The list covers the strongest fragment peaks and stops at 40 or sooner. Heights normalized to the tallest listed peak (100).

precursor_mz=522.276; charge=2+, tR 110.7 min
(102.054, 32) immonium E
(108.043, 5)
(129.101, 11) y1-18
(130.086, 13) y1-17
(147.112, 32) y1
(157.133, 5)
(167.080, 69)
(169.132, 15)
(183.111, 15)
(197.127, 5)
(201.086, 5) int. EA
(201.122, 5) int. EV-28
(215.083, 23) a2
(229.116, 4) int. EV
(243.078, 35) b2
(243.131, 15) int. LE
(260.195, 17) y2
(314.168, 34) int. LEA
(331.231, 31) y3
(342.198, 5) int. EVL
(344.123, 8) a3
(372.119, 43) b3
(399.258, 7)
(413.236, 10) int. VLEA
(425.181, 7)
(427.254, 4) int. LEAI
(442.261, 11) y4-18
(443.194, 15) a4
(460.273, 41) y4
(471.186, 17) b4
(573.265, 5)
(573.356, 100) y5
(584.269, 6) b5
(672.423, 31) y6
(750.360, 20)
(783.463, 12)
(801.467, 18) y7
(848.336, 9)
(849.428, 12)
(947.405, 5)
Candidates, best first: {"[Gln->pyro-Glu]-QMEVLEAIK": "very strong"}
Theoretical neutral mass: 1042.5369 Da
Explained intensity: 75%
Backbone bonds with an ion: 7 of 8
Species: Blautia producta
Precursor neutral mass: 1042.537 Da
Residues whose order the peaks leave open: Q1-M2

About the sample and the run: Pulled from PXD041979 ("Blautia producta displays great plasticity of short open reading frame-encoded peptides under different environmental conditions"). The material is from Blautia producta ATCC 27340 = DSM 2950. Recorded for this sample: strain: DSM 2950; genome: CP039126; material: cells; time: exponential phase; medium: YCFA; extract: low-molecular-weight fraction, basic depletion (ACN/TEAB). Protease: trypsin. These are HCD spectra.